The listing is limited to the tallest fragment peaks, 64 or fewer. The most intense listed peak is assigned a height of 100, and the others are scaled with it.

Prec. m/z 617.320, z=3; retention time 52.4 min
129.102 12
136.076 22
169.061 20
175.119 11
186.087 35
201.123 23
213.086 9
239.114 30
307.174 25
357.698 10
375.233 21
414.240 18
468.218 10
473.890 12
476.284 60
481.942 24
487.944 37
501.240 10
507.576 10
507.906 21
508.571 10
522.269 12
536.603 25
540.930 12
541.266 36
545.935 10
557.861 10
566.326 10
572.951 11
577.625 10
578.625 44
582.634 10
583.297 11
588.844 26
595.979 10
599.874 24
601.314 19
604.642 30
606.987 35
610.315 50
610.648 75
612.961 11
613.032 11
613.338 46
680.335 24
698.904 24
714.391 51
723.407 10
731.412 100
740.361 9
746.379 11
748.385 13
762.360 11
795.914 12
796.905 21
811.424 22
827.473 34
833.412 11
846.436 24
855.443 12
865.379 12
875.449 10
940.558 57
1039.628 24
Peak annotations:
y_1	175.119
y_3	375.233
y_4	476.284
y_5	613.338
y_5^2	307.174
y_6	714.391
y_6^2	357.698
y_7	827.473
y_7^2	414.240
y_8	940.558
y_9	1039.628
y_10^2	588.844
y_13^2	731.412
y_13^3	487.944
y_14^2	811.424
internal-PSTHV	522.269
Best match: [+43.0058]-QGC[+57.0215]PSTHVLLTHTISR 99%
Chemical formula: C77H128N26O25S
Calculated mass: 1848.9265 Da
Intensity explained: 38%
Bond coverage: 11 of 15
Protein match: Tumor necrosis factor (TNF, P01375)
Protein's organism: Homo sapiens
Residues the ladder does not order: Q1-G2, P4-T6, I14-S15

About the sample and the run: Origin (species): Homo sapiens. Recorded for this sample: strain: A549; material: cells; treatment: TNF-alpha; extract: FLAG-TNF receptor complex pull-down, in-gel digestion; method: SILAC labelling; fraction: 8. Fragmentation mode: HCD.